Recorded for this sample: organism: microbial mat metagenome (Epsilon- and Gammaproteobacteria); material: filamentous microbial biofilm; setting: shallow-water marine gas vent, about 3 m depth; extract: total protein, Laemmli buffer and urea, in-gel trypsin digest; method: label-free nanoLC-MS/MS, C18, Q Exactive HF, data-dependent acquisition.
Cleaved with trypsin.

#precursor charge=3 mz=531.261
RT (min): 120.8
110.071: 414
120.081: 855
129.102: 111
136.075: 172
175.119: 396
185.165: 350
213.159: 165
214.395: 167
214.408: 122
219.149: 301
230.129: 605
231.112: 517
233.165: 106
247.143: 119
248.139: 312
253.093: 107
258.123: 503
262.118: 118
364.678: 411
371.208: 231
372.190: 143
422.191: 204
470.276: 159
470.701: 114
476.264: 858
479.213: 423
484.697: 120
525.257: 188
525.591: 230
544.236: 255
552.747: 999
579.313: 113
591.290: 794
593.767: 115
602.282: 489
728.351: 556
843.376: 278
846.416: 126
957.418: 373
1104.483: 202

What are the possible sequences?
QFIVFNDHDGLMR (confidence 0.99)

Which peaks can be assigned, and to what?
* 110.071 = imm(H)
* 120.081 = imm(F)
* 175.119 = y1
* 185.165 = int(IV-CO)
* 213.159 = int(IV)
* 219.149 = int(VF-CO)
* 247.143 = int(VF)
* 248.139 = a2
* 253.093 = int(DH)
* 258.123 = b2-H2O
* 262.118 = int(FN)
* 364.678 = y6(2+)
* 371.208 = b3-H2O
* 372.190 = b3-NH3
* 422.191 = y7(2+)
* 470.276 = b4-H2O
* 470.701 = y8-NH3(2+)
* 476.264 = y4
* 479.213 = y8(2+)
* 525.257 = precursor-H2O(3+)
* 525.591 = precursor-H2O(3+) M+1
* 544.236 = y9-NH3(2+)
* 552.747 = y9(2+)
* 591.290 = y5
* 593.767 = y10-NH3(2+)
* 602.282 = y10(2+)
* 728.351 = y6
* 843.376 = y7
* 846.416 = b7-H2O
* 957.418 = y8
* 1104.483 = y9

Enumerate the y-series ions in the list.
y1, y4, y5, y6, y7, y8, y9 and y10.

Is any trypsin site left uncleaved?
Zero.

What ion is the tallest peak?
For m/z 552.747, the assignment is y9(2+): the last 9 residues (FNDHDGLMR), charge 2+.